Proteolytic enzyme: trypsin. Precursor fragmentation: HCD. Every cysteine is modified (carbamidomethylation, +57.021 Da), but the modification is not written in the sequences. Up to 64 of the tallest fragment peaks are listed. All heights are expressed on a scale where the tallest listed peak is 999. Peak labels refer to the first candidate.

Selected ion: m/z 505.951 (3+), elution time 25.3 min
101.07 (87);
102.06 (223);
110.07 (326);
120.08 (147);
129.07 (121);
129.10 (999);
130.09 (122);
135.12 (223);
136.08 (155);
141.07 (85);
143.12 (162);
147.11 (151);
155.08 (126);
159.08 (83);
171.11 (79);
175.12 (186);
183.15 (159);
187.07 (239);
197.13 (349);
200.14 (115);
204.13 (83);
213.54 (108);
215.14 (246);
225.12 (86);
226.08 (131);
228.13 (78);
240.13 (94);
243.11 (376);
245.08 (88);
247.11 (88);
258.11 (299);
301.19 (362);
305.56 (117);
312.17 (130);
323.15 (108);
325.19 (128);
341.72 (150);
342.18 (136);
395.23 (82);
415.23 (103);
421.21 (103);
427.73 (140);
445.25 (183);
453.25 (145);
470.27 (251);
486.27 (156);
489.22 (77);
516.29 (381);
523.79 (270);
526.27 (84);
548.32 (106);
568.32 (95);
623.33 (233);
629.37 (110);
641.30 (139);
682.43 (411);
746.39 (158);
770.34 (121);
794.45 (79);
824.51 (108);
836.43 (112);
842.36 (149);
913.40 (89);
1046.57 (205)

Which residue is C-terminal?
Lysine, symbol K.

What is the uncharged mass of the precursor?
1514.831 Da, i.e. (m/z − 1.00728) × 3.

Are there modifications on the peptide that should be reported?
Nope.

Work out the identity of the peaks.
147.11 -> y1 +K | 204.13 -> y2 +G | 301.19 -> y3 +P | 415.23 -> y4 +N | 486.27 -> y5 +A | 623.33 -> y6 +H | 312.17 -> y6^2 | 836.43 -> y8 +NV | 1046.57 -> y10 +PI | 523.79 -> y10^2 | 470.27 -> b4 | 794.45 -> b7 +PIN | 129.10 -> y1-H2O | 130.09 -> y1-NH3 | 453.25 -> b4-NH3 | 323.15 -> internal HAN | 325.19 -> internal QVP | 342.18 -> internal NQV | 101.07 -> immonium Q | 110.07 -> immonium H

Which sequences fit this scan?
KNQVPINVHANPGK (0.98)

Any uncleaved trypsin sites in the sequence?
Yes; the enzyme missed 1, after K1.

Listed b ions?
b4 and b7.

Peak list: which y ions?
y1, y2, y3, y4, y5, y6, y8 and y10.

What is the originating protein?
Myomesin-1 (Myom1, Q62234), residues 293 to 306.